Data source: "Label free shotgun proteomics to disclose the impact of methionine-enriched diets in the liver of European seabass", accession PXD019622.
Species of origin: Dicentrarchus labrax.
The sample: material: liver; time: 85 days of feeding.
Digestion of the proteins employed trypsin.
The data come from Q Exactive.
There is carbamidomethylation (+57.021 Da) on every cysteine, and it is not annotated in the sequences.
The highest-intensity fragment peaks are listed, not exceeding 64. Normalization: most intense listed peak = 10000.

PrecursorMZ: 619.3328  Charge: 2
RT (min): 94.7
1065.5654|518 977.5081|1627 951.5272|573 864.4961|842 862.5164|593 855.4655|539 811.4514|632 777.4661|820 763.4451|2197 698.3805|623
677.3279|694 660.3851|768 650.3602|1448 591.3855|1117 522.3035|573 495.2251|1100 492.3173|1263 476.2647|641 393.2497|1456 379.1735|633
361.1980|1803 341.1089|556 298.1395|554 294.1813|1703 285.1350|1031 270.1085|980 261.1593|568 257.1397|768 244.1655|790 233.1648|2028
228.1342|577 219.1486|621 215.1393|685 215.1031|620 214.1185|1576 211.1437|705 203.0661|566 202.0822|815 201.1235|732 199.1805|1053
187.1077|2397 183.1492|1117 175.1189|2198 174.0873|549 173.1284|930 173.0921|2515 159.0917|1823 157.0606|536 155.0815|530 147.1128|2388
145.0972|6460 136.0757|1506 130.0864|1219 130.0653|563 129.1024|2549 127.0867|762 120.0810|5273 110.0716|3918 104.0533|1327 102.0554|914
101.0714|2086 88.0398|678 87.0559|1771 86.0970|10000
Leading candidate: TANSSWVVVFK [0.99]
PTMs: none
Chemical formula: C58H88N14O16
Calculated mass: 1236.6503 Da
Precursor error: +0.6 ppm
Matched intensity: 38%
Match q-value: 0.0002
Protein: Phosphatidylinositol-binding clathrin assembly protein (si:ch211-200p22.4, A0A8C4GE33)
Observed mass: 1236.651 Da
Order not fixed by the main ion series: T1-A2
Ion assignments: 145.0972 a2 | 120.0810 immonium F | 129.1024 y1-18 | 173.0921 b2 | 147.1128 y1 | 159.0917 immonium W | 87.0559 immonium N | 294.1813 y2 | 393.2497 y3 | 492.3173 y4 | 130.0864 y1-17 | 591.3855 y5 | 270.1085 b3-17 | 864.4961 y7 | 777.4661 y6 | 476.2647 y8^2+ | 951.5272 y8 | 155.0815 b2-18 | 1065.5654 y9